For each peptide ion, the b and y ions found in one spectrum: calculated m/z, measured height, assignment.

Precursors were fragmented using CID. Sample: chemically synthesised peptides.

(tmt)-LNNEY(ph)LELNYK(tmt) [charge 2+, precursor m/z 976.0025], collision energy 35
343.254:170 <b1>
376.276:340 <y1>
457.297:230 <b2>
539.339:500 <y2>
571.340:250 <b3>
653.382:539 <y3>
700.383:360 <b4>
766.466:679 <y4>
895.509:340 <y5>
943.412:999 <b5>
1008.593:260 <y6>
1056.496:190 <b6>
1185.539:579 <b7>
1251.622:310 <y7>
1298.623:330 <b8>
1380.665:60 <y8>
1412.666:340 <b9>
1494.708:210 <y9>
1575.729:270 <b10>
1608.751:270 <y10>

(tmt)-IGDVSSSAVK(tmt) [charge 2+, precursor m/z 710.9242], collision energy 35
343.254:90 <b1>
376.276:250 <y1>
400.276:50 <b2>
475.344:100 <y2>
515.303:999 <b3>
546.381:70 <y3>
614.371:130 <b4>
633.413:100 <y4>
701.403:150 <b5>
720.445:60 <y5>
788.435:50 <b6>
807.477:260 <y6>
875.467:50 <b7>
906.546:739 <y7>
946.504:120 <b8>
1021.573:40 <y8>
1045.573:160 <b9>
1078.594:230 <y9>

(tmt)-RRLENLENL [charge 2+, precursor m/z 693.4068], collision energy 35
386.271:31 <b1>
392.753:94 <b4^2>
449.775:109 <b5^2>
500.775:31 <y8^2>
506.317:109 <b6^2>
542.372:47 <b2>
570.838:453 <b7^2>
602.314:16 <y5>
627.859:999 <b8^2>
655.456:62 <b3>
784.499:62 <b4>
1000.542:47 <y8>

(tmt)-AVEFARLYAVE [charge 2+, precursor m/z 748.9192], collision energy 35
247.129:20 <y2>
301.207:120 <b1>
400.276:80 <b2>
452.266:120 <b6^2>
508.808:40 <b7^2>
529.318:210 <b3>
549.285:10 <y9^2>
590.340:220 <b8^2>
594.313:40 <y5>
625.858:779 <b9^2>
675.393:999 <b10^2>
676.387:180 <b4>
821.452:70 <y7>
903.525:70 <b6>
968.520:210 <y8>
1016.609:20 <b7>
1097.563:160 <y9>
1179.672:50 <b8>
1196.631:160 <y10>
1250.709:80 <b9>

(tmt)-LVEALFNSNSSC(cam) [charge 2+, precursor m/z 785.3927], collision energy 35
266.081:150 <y2>
343.254:80 <b1>
353.113:80 <y3>
442.323:180 <b2>
467.155:90 <y4>
554.188:210 <y5>
571.365:270 <b3>
642.402:300 <b4>
668.230:579 <y6>
755.486:969 <b5>
815.299:589 <y7>
902.555:999 <b6>
928.383:210 <y8>
999.420:170 <y9>
1016.598:460 <b7>
1103.630:250 <b8>
1128.463:160 <y10>
1217.673:290 <b9>
1227.531:40 <y11>
1304.705:310 <b10>
1391.737:220 <b11>

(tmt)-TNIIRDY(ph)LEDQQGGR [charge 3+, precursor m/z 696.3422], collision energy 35
289.162:20 <y3>
331.218:20 <b1>
414.269:90 <b5^2>
417.220:30 <y4>
445.261:50 <b2>
471.782:170 <b6^2>
545.279:380 <y5>
558.345:80 <b3>
573.235:10 <y9^2>
593.297:30 <b7^2>
630.748:40 <y10^2>
649.839:100 <b8^2>
660.306:160 <y6>
671.429:140 <b4>
708.799:30 <y11^2>
714.360:170 <b9^2>
765.341:30 <y12^2>
771.874:999 <b10^2>
789.349:60 <y7>
821.883:40 <y13^2>
827.530:30 <b5>
835.903:40 <b11^2>
878.904:20 <y14^2>
899.932:90 <b12^2>
902.433:30 <y8>
928.443:40 <b13^2>
942.557:20 <b6>
956.954:60 <b14^2>
1145.462:50 <y9>
1260.489:40 <y10>

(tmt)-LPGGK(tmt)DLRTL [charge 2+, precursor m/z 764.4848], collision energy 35
343.254:260 <b1>
389.251:80 <y3>
502.335:969 <y4>
513.821:40 <b6^2>
593.361:370 <y9^2>
617.362:10 <y5>
648.414:130 <b8^2>
698.937:70 <b9^2>
911.608:30 <b5>
1026.635:999 <b6>
1031.641:20 <y7>
1088.662:20 <y8>
1139.719:10 <b7>
1185.715:689 <y9>

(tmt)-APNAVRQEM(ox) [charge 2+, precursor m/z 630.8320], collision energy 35
301.207:333 <b1>
419.758:111 <b6^2>
512.303:111 <b3>
548.309:999 <b8^2>
682.409:111 <b5>
960.457:444 <y8>

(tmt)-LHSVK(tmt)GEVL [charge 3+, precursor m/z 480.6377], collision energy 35
231.170:30 <y2>
240.660:20 <b2^2>
284.176:40 <b3^2>
333.710:20 <b4^2>
343.254:40 <b1>
437.284:999 <y6^2>
512.339:90 <b5^2>
540.850:30 <b6^2>
549.329:20 <y8^2>
567.345:10 <b3>
605.371:210 <b7^2>
654.906:90 <b8^2>
774.492:40 <y5>

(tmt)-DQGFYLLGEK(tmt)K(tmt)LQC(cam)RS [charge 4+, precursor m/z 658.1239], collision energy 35
345.197:97 <b1>
422.182:49 <y3>
459.952:341 <y7^3>
473.256:49 <b2>
502.966:24 <y8^3>
510.795:73 <y6^2>
521.973:171 <y9^3>
530.277:219 <b3>
550.240:49 <y4>
559.668:195 <y10^3>
597.362:244 <y11^3>
651.717:73 <y12^3>
663.324:24 <y5>
677.346:463 <b4>
689.424:146 <y7^2>
694.085:146 <b12^3>
700.740:49 <y13^3>
719.747:97 <y14^3>
736.771:292 <b13^3>
753.945:122 <y8^2>
762.433:536 <y15^3>
782.456:999 <y9^2>
790.115:73 <b14^3>
805.453:122 <b10^2>
838.998:804 <y10^2>
840.409:658 <b5>
842.149:49 <b15^3>
895.540:390 <y11^2>
953.493:244 <b6>
977.071:219 <y12^2>
1050.606:49 <y13^2>
1066.577:73 <b7>
1079.116:97 <y14^2>
1123.599:24 <b8>
1252.641:49 <b9>

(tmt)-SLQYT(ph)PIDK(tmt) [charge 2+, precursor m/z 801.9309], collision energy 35
317.202:60 <b1>
376.276:450 <y1>
430.286:100 <b2>
491.303:70 <y2>
558.345:200 <b3>
587.291:20 <y7^2>
643.833:10 <y8^2>
701.440:999 <y4>
721.408:110 <b4>
882.453:10 <y5>
902.422:20 <b5>
1045.517:30 <y6>
1112.559:30 <b7>
1227.586:170 <b8>

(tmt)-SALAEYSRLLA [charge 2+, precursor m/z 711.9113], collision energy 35
317.202:160 <b1>
361.713:20 <y6^2>
388.239:240 <b2>
472.324:40 <y4>
501.323:300 <b3>
553.814:549 <y10^2>
559.356:70 <y5>
572.361:290 <b4>
610.845:470 <b9^2>
667.388:999 <b10^2>
701.403:470 <b5>
722.420:380 <y6>
851.462:150 <y7>
864.466:230 <b6>
922.499:350 <y8>
951.498:90 <b7>
1035.583:190 <y9>
1106.620:170 <y10>
1107.600:130 <b8>
1220.684:10 <b9>

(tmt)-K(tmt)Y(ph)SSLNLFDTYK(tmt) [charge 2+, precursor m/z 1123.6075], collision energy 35
376.276:290 <y1>
539.339:90 <y2>
565.308:10 <y7^2>
587.428:120 <b1>
616.328:20 <b6^2>
621.850:90 <y8^2>
640.387:999 <y3>
665.366:20 <y9^2>
746.404:50 <b8^2>
755.414:180 <y4>
803.918:50 <b9^2>
830.458:80 <b2>
854.442:100 <b10^2>
902.482:190 <y5>
917.490:50 <b3>
935.973:60 <b11^2>
1004.522:80 <b4>
1015.566:210 <y6>
1129.609:50 <y7>
1231.649:240 <b6>
1242.693:110 <y8>
1329.725:120 <y9>
1344.733:150 <b7>
1416.757:90 <y10>
1491.801:120 <b8>
1606.828:979 <b9>
1659.787:60 <y11>
1870.939:60 <b11>